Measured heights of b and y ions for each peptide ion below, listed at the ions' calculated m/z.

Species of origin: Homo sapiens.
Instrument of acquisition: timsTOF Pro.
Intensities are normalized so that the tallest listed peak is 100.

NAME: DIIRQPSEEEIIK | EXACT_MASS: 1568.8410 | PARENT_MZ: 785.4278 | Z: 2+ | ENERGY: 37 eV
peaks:
1. 373.281 64 (y3)
2. 502.324 70 (y4)
3. 626.362 30 (b5)
4. 631.366 37 (y5)
5. 939.489 100 (b8)
6. 1068.532 30 (b9)
7. 1197.575 58 (b10)
8. 1310.659 32 (b11)
9. 1423.743 12 (b12)
END

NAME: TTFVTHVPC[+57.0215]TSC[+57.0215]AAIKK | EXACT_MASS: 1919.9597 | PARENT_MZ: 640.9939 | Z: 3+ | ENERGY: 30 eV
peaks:
1. 344.177 100 (b6^2)
2. 350.171 52 (b3)
3. 442.237 56 (b8^2)
4. 449.239 40 (b4)
5. 519.757 56 (y9^2)
6. 522.253 21 (b9^2)
7. 530.366 18 (y5)
8. 568.284 27 (y10^2)
9. 617.818 18 (y11^2)
10. 686.347 61 (y12^2)
11. 687.346 90 (b6)
12. 690.397 53 (y6)
13. 736.871 29 (y13^2)
14. 777.429 17 (y7)
15. 786.405 38 (y14^2)
16. 786.414 62 (b7)
17. 859.939 30 (y15^2)
18. 1038.507 36 (y9)
19. 1135.560 35 (y10)
20. 1234.628 28 (y11)
21. 1646.766 9 (b15)
END

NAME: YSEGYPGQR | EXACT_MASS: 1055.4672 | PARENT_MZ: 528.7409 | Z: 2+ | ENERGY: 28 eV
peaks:
1. 380.145 28 (b3)
2. 437.167 20 (b4)
3. 457.252 100 (y4)
4. 620.315 26 (y5)
5. 677.337 43 (y6)
6. 806.379 38 (y7)
7. 893.411 30 (y8)
END

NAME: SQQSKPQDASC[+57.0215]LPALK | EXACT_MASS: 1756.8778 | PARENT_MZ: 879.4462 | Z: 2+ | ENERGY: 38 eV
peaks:
1. 344.156 68 (b3)
2. 431.188 35 (b4)
3. 559.283 100 (b5)
4. 788.433 35 (y7)
5. 1199.609 84 (y11)
6. 1217.521 32 (b11)
7. 1330.606 35 (b12)
8. 1414.736 15 (y13)
9. 1611.780 35 (b15)
END

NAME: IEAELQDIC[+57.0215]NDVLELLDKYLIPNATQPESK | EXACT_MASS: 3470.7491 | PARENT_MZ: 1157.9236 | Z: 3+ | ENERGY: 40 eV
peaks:
1. 443.214 28 (b4)
2. 542.785 49 (y10^2)
3. 556.298 100 (b5)
4. 588.299 32 (y5)
5. 799.383 51 (b7)
6. 858.962 68 (y15^2)
7. 971.479 35 (y9)
8. 1084.563 100 (y10)
9. 1138.062 91 (b19^2)
10. 1194.604 72 (b20^2)
11. 1280.652 60 (y22^2)
12. 1337.194 46 (y23^2)
13. 1394.707 15 (y24^2)
14. 1458.737 82 (y25^2)
15. 1506.765 62 (b26^2)
16. 1515.279 72 (y26^2)
17. 1642.763 18 (b14)
END

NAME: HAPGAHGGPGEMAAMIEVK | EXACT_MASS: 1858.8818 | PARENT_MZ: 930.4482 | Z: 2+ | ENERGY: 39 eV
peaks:
1. 209.103 100 (b2)
2. 968.433 96 (b11)
3. 1078.527 36 (y10)
4. 1241.548 40 (b14)
5. 1289.623 18 (y13)
6. 1651.793 52 (y17)
END

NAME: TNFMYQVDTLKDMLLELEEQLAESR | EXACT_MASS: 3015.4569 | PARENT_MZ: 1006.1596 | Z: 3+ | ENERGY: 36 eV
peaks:
1. 262.151 100 (y2)
2. 363.166 64 (b3)
3. 391.194 52 (y3)
4. 575.315 26 (y5)
5. 703.373 28 (y6)
6. 832.416 9 (y7)
7. 850.905 22 (b14^2)
8. 961.458 11 (y8)
9. 971.968 54 (b16^2)
10. 1093.031 61 (b18^2)
11. 1157.553 39 (b19^2)
12. 1203.585 36 (y10)
13. 1278.124 83 (b21^2)
END

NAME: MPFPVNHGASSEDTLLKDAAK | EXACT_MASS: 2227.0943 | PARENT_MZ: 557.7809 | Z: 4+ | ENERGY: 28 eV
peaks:
1. 289.187 51 (y3)
2. 376.169 37 (b3)
3. 404.214 56 (y4)
4. 430.266 45 (y8^2)
5. 487.779 26 (y9^2)
6. 519.745 100 (b10^2)
7. 532.309 49 (y5)
8. 572.290 37 (b5)
9. 595.817 38 (y11^2)
10. 639.333 31 (y12^2)
11. 645.393 67 (y6)
12. 686.333 64 (b6)
13. 703.362 43 (y14^2)
14. 735.820 26 (b14^2)
15. 758.477 46 (y7)
16. 771.892 9 (y15^2)
17. 828.913 69 (y16^2)
18. 859.525 22 (y8)
19. 878.447 26 (y17^2)
20. 926.974 60 (y18^2)
21. 974.552 32 (y9)
22. 1190.626 48 (y11)
23. 1277.658 30 (y12)
24. 1369.584 9 (b13)
25. 1405.717 40 (y14)
END

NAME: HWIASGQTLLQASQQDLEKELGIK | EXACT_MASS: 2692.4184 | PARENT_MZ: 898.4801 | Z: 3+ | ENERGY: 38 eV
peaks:
1. 324.146 71 (b2)
2. 437.230 50 (b3)
3. 465.287 9 (y8^2)
4. 508.267 61 (b4)
5. 559.345 48 (y5)
6. 694.375 100 (y12^2)
7. 729.894 27 (y13^2)
8. 850.465 20 (y15^2)
9. 994.510 8 (b9)
10. 1044.594 8 (y9)
11. 1129.105 8 (y21^2)
12. 1185.647 8 (y22^2)
13. 1300.711 29 (y11)
14. 1387.743 8 (y12)
END